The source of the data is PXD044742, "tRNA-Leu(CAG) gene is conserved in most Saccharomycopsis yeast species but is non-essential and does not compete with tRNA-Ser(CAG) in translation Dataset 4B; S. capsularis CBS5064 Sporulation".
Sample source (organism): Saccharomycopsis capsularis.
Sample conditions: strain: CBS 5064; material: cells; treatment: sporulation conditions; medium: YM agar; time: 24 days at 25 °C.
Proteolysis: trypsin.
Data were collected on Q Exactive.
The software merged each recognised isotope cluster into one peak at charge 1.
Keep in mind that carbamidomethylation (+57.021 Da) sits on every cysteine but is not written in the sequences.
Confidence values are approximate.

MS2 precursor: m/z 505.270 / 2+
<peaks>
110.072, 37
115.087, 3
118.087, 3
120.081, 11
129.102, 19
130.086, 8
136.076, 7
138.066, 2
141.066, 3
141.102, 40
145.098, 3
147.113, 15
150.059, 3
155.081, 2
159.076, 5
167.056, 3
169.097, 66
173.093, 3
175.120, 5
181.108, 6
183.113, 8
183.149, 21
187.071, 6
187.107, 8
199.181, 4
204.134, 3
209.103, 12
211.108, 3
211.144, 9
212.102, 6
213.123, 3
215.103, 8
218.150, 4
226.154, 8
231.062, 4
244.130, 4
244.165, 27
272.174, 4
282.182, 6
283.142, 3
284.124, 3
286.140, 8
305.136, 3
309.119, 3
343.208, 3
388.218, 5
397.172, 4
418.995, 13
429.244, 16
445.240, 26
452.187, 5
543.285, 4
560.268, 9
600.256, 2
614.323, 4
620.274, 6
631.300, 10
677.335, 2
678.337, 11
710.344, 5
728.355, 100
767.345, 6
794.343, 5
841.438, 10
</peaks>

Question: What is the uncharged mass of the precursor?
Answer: M = (m/z − 1.00728) × 2 = 1008.525 Da.

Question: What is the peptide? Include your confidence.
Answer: APLPADGPGSK
ID confidence: 99%

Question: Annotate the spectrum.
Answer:
y1: 147.113
y4: 388.218
y5: 445.240
y6: 560.268
y7: 631.300
y8: 728.355
y9: 841.438
b2: 169.097
b3: 282.182
y1-18: 129.102
y1-17: 130.086
y8-18: 710.344
a2: 141.102
GP internal: 155.081
AD-28 internal: 159.076
PL-28 internal: 183.149
AD internal: 187.071
PL internal: 211.144
GPG internal: 212.102
PAD internal: 284.124

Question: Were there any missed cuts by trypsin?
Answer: No missed sites.

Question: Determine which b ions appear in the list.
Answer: b2 and b3.